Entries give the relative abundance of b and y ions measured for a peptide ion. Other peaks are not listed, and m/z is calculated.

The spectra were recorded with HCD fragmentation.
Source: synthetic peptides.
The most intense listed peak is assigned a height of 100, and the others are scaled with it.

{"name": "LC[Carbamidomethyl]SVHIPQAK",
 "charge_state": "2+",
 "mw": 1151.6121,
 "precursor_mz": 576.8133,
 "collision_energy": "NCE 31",
 "peakList": [[147.113, 17, "y1"], [218.150, 10, "y2"], [274.122, 21, "b2"], [346.208, 1, "y3"], [347.206, 10, "y6^2+"], [361.154, 8, "b3"], [396.740, 4, "y7^2+"], [440.256, 9, "y8^2+"], [443.261, 100, "y4"], [460.222, 2, "b4"], [468.242, 2, "b8^2+"], [503.761, 2, "b9^2+"], [520.271, 46, "y9^2+"], [556.345, 19, "y5"], [597.281, 34, "b5"], [693.404, 26, "y6"], [710.365, 29, "b6"], [792.473, 6, "y7"], [879.505, 37, "y8"], [935.477, 6, "b8"], [1006.514, 6, "b9"], [1039.535, 6, "y9"]]}

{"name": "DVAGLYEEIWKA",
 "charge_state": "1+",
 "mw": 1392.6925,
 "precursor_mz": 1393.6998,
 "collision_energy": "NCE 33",
 "peakList": [[215.103, 8, "b2"], [218.150, 32, "y2"], [286.140, 12, "b3"], [343.161, 82, "b4"], [404.229, 36, "y3"], [456.245, 100, "b5"], [517.313, 21, "y4"], [619.309, 47, "b6"], [646.356, 29, "y5"], [748.351, 52, "b7"], [775.398, 17, "y6"], [877.394, 90, "b8"], [938.462, 14, "y7"], [990.478, 23, "b9"], [1051.546, 3, "y8"], [1108.567, 6, "y9"], [1176.557, 11, "b10"], [1179.604, 4, "y10"], [1278.673, 3, "y11"]]}

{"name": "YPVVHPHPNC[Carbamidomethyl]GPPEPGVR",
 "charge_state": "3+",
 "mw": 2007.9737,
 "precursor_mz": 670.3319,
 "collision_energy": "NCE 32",
 "peakList": [[175.119, 25, "y1"], [261.123, 26, "b2"], [360.192, 25, "b3"], [376.208, 25, "y7^2+"], [428.262, 64, "y4"], [590.282, 95, "y11^2+"], [596.319, 11, "b5"], [601.282, 8, "b10^2+"], [629.793, 10, "b11^2+"], [654.357, 47, "y6"], [658.812, 11, "y12^2+"], [707.338, 100, "y13^2+"], [751.410, 45, "y7"], [775.868, 34, "y14^2+"], [808.431, 37, "y8"], [825.402, 48, "y15^2+"], [830.431, 28, "b7"], [874.936, 79, "y16^2+"], [923.462, 27, "y17^2+"], [927.484, 9, "b8"], [968.462, 31, "y9"], [1082.505, 25, "y10"], [1179.557, 64, "y11"], [1316.616, 10, "y12"], [1413.669, 31, "y13"]]}

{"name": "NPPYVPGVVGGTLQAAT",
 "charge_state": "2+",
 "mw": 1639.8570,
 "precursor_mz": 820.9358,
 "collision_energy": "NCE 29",
 "peakList": [[120.066, 8, "y1"], [191.103, 8, "y2"], [212.103, 24, "b2"], [262.140, 3, "y3"], [309.156, 12, "b3"], [390.198, 9, "y4"], [472.219, 30, "b4"], [503.282, 2, "y5"], [571.287, 100, "b5"], [668.340, 2, "b6"], [718.373, 4, "y8"], [725.362, 3, "b7"], [817.441, 5, "y9"], [824.430, 34, "b8"], [923.499, 34, "b9"], [980.520, 5, "b10"], [1037.542, 8, "b11"], [1070.584, 31, "y12"], [1138.589, 22, "b12"], [1169.652, 4, "y13"], [1251.673, 12, "b13"], [1379.732, 5, "b14"], [1450.769, 1, "b15"]]}

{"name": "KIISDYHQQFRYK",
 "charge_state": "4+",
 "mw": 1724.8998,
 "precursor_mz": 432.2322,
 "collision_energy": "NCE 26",
 "peakList": [[147.113, 18, "y1"], [242.186, 3, "b2"], [310.176, 3, "y2"], [336.179, 12, "y7^3+"], [355.270, 2, "b3"], [390.533, 100, "y8^3+"], [429.229, 3, "b7^2+"], [435.235, 12, "y6^2+"], [457.886, 6, "y10^3+"], [466.277, 3, "y3"], [495.581, 17, "y11^3+"], [503.764, 22, "y7^2+"], [533.276, 10, "y12^3+"], [557.329, 18, "b5"], [585.296, 12, "y8^2+"], [613.346, 4, "y4"], [642.810, 9, "y9^2+"], [686.326, 72, "y10^2+"], [720.393, 2, "b6"], [741.404, 3, "y5"], [742.868, 12, "y11^2+"], [869.463, 4, "y6"]]}

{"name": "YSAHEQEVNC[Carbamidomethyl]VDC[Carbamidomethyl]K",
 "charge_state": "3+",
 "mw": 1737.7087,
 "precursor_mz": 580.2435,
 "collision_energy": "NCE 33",
 "peakList": [[147.113, 13, "y1"], [251.103, 9, "b2"], [294.624, 2, "b5^2+"], [307.143, 100, "y2"], [341.138, 8, "y5^2+"], [358.654, 8, "b6^2+"], [398.160, 7, "y6^2+"], [422.170, 68, "y3"], [423.175, 35, "b7^2+"], [459.199, 17, "b4"], [472.709, 3, "b8^2+"], [521.239, 48, "y4"], [529.731, 4, "b9^2+"], [588.241, 20, "b5"], [609.746, 5, "b10^2+"], [681.269, 57, "y5"], [709.295, 7, "y11^2+"], [716.300, 33, "b6"], [744.814, 5, "y12^2+"], [788.330, 12, "y13^2+"], [795.312, 92, "y6"], [845.342, 100, "b7"], [894.381, 12, "y7"], [944.411, 21, "b8"], [1023.423, 5, "y8"], [1058.454, 8, "b9"], [1151.482, 2, "y9"], [1280.525, 3, "y10"]]}

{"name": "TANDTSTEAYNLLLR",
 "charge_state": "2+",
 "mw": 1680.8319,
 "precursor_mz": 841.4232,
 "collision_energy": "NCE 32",
 "peakList": [[173.092, 28, "b2"], [175.119, 18, "y1"], [287.135, 7, "b3"], [288.203, 15, "y2"], [401.287, 16, "y3"], [402.162, 17, "b4"], [503.210, 9, "b5"], [514.371, 10, "y4"], [590.242, 1, "b6"], [628.414, 24, "y5"], [791.477, 45, "y6"], [820.332, 1, "b8"], [862.515, 71, "y7"], [991.557, 59, "y8"], [1092.605, 69, "y9"], [1179.637, 100, "y10"], [1280.684, 53, "y11"], [1395.711, 30, "y12"], [1509.754, 15, "y13"]]}